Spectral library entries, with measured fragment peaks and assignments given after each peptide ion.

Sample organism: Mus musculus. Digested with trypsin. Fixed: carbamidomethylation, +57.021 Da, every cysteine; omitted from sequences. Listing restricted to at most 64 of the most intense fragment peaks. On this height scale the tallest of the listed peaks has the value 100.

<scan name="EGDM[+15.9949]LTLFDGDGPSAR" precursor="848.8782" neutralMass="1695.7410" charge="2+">
<mz>110.07 120.08 126.06 129.10 136.08 138.05 147.11 159.11 169.10 169.13 175.12 183.15 195.11 197.13 199.11 204.09 211.14 233.13 261.12 266.15 274.19 284.09 302.15 320.09 337.22 339.13 365.22 431.12 449.13 452.22 470.23 470.77 487.26 498.22 516.21 534.22 544.21 563.25 581.26 627.24 645.25 647.35 652.87 653.38 659.31 774.34 808.39 814.41 816.86 817.36 843.48 878.42 921.40 940.52 1034.49 1117.55 1135.54 1207.69 1208.69 1248.63 1282.68 1304.74 1305.75 1410.83</mz>
<intensity>13.7 21.0 16.0 47.1 16.6 12.6 9.1 8.1 8.4 16.3 40.1 8.5 9.4 14.5 10.4 14.8 8.1 7.9 8.0 26.7 14.8 10.8 10.5 9.6 22.1 17.2 35.7 57.9 9.4 8.1 9.2 45.6 89.5 13.6 12.6 13.6 9.5 8.9 12.2 25.3 18.4 10.3 18.8 26.0 50.7 45.4 11.9 8.1 28.9 40.3 23.3 8.9 80.1 100.0 58.9 9.8 74.4 14.7 16.0 16.8 8.2 9.8 12.7 12.4</intensity>
<ion>"" "imm(F)" "" "" "" "" "" "" "" "" "y1" "" "" "" "" "" "" "int(M[+15.9949]L-CO)" "int(M[+15.9949]L)" "" "" "b3-H2O" "" "int(GDM[+15.9949])" "" "" "" "b4-H2O" "b4" "" "" "" "y5" "b5-CH4SO" "" "" "b5-H2O" "" "" "" "b6-H2O" "" "" "" "y7" "y8" "" "" "" "" "" "" "y9" "" "y10" "" "y11" "" "" "y12" "" "" "" ""</ion>
</scan>
Probability correct: 0.99

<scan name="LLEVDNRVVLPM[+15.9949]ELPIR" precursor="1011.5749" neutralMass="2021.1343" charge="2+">
<mz>110.07 126.05 129.10 136.08 138.05 168.06 175.12 199.18 204.09 227.17 277.15 368.23 385.26 406.20 498.34 694.92 726.92 801.96 807.47 833.97 871.47 879.42 936.56 944.53 958.56 971.06 979.57 1002.58 1004.06 1038.59 1079.54 1151.67 1460.81 1524.81</mz>
<intensity>1.7 1.2 2.1 2.1 3.0 1.1 3.4 1.1 2.9 1.3 1.4 2.2 1.2 1.6 4.4 9.3 8.4 1.8 1.5 2.0 1.2 2.4 3.5 1.4 1.1 1.3 100.0 1.9 2.2 1.0 1.6 1.5 1.9 1.1</intensity>
<ion>"" "" "" "" "" "" "y1" "a2" "" "b2" "" "y3-NH3" "y3" "" "y4" "y12-CH4SO++" "y12++" "" "y7-CH4SO" "y14++" "y7" "" "" "" "" "" "parent-CH4SO++" "parent-H2O++" "" "b9" "" "b10" "b13-CH4SO" "b13"</ion>
</scan>
Probability correct: 0.99

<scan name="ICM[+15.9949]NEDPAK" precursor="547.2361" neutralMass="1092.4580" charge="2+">
<mz>101.07 110.07 127.08 127.09 129.07 129.09 129.10 130.09 131.12 133.04 136.08 141.10 143.12 147.11 157.13 158.09 159.08 166.06 169.10 175.12 186.09 187.11 187.14 199.11 212.10 213.58 218.10 218.15 220.11 226.12 227.10 237.13 240.14 244.07 246.09 246.13 257.10 274.12 297.19 308.07 315.20 358.21 373.13 377.20 430.23 449.23 458.70 490.69 506.16 529.27 559.27 562.31 666.18 673.31 682.39 756.35 777.36 820.35 848.40 879.41 908.48 916.38 948.49 980.38</mz>
<intensity>15.5 25.9 6.4 61.2 6.8 5.2 49.3 20.0 27.7 8.6 6.3 8.2 7.6 43.1 15.7 17.2 5.1 8.2 5.4 17.1 5.1 6.4 13.8 9.4 6.8 7.0 7.2 13.5 7.9 6.4 9.6 16.2 5.8 5.3 16.1 7.6 7.3 18.3 7.6 7.4 100.0 9.4 9.3 8.6 10.2 5.8 9.0 31.2 9.7 5.5 7.5 5.6 20.5 23.1 20.1 34.7 8.9 30.1 39.0 5.3 11.5 25.2 6.1 24.5</intensity>
<ion>"" "" "" "" "" "" "y1-H2O" "y1-NH3" "" "imm(C(cam))" "" "" "" "y1" "" "" "" "" "" "" "" "" "" "" "" "" "" "y2" "" "" "" "" "" "" "" "a2" "" "b2" "y3-H2O" "" "y3" "" "" "" "y4" "" "y8-CH4SO++" "y8++" "int(M[+15.9949]NED)" "" "y5" "" "" "y6" "" "y7-CH4SO" "" "y7" "" "" "" "y8-CH4SO" "" "y8"</ion>
</scan>
Probability correct: 0.99

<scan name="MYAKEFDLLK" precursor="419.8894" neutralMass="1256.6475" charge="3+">
<mz>102.06 104.05 110.07 119.05 120.08 129.10 130.06 130.09 136.08 141.10 143.12 147.11 149.02 155.12 159.09 173.13 175.12 177.00 183.11 187.11 199.18 200.14 201.12 204.13 207.11 222.10 226.12 235.11 249.16 260.20 267.12 319.16 333.19 371.22 373.28 374.13 376.19 392.14 403.89 418.23 423.24 432.24 438.25 446.76 456.29 482.28 488.31 492.24 505.23 519.28 520.24 546.29 563.34 563.81 591.28 633.32 635.38 741.42 746.41 754.34 764.42 867.42 892.51 963.56</mz>
<intensity>4.1 53.7 6.5 3.0 35.4 100.0 5.9 26.9 65.0 3.1 3.0 33.5 6.6 3.0 7.4 7.9 9.7 4.4 3.1 3.6 4.9 10.1 4.4 10.2 16.6 13.6 4.7 7.1 3.1 13.7 28.6 12.1 3.4 4.2 9.1 3.7 4.0 5.9 3.4 6.4 2.9 3.1 4.5 9.4 4.2 11.5 5.9 3.7 7.6 5.5 4.1 5.3 7.0 10.6 3.8 5.3 12.8 4.2 7.9 4.9 29.9 4.0 11.3 6.4</intensity>
<ion>"imm(E)" "imm(M)" "" "" "imm(F)" "y1-H2O" "" "y1-NH3" "imm(Y)" "" "" "y1" "" "" "" "" "" "" "" "" "" "int(AK)" "" "" "int(YA-CO)" "" "" "int(YA)" "" "y2" "a2" "" "" "" "y3" "int(EFD-H2O)" "int(FDL)" "int(EFD)" "" "" "" "" "y7-NH3++" "y7++" "" "y8++" "y4" "int(YAKE)" "int(EFDL)" "" "int(KEFD)" "" "" "y9++" "" "" "y5" "" "y6-H2O" "" "y6" "" "y7" "y8"</ion>
</scan>
Probability correct: 0.99

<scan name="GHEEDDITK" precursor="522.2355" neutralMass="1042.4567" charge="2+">
<mz>101.07 102.06 110.07 122.07 129.10 130.09 147.11 150.07 157.13 166.06 167.06 167.09 175.12 178.06 185.13 195.09 201.09 201.12 212.65 223.15 230.15 235.12 248.16 251.15 292.66 299.06 300.06 301.06 302.06 302.13 306.12 324.13 329.19 361.24 401.21 418.03 420.70 458.26 471.13 489.15 490.25 493.72 504.72 513.24 568.20 584.31 616.32 641.33 643.32 648.19 665.22 683.23 687.36 698.36 720.34 729.35 730.35 769.40 796.31 831.37 841.38 842.42 849.38 858.41</mz>
<intensity>19.6 9.0 45.0 9.7 66.1 27.5 46.6 10.1 51.4 10.3 10.4 38.5 35.8 33.7 14.1 100.0 7.5 7.4 7.2 14.0 10.0 7.0 40.4 11.6 7.4 10.6 16.5 20.4 16.1 6.9 8.0 22.1 28.5 11.3 24.5 7.6 14.4 7.1 8.5 8.9 18.8 17.2 28.7 11.8 7.1 22.7 7.3 11.5 7.3 9.3 7.5 41.4 10.2 26.2 19.9 19.6 38.3 8.4 14.4 13.4 9.5 10.5 46.5 25.7</intensity>
<ion>"" "imm(E)" "imm(H)" "" "y1-H2O" "y1-NH3" "y1" "" "" "" "" "a2" "" "" "" "b2" "" "" "" "" "y2-H2O" "" "y2" "" "" "" "" "" "" "" "b3-H2O" "b3" "" "y3" "" "" "" "y4-H2O" "" "int(EEDD)" "" "y8++" "" "" "b5" "" "" "" "" "" "b6-H2O" "b6" "" "" "y6" "" "" "" "b7" "y7-H2O" "" "" "y7" ""</ion>
</scan>
Probability correct: 0.99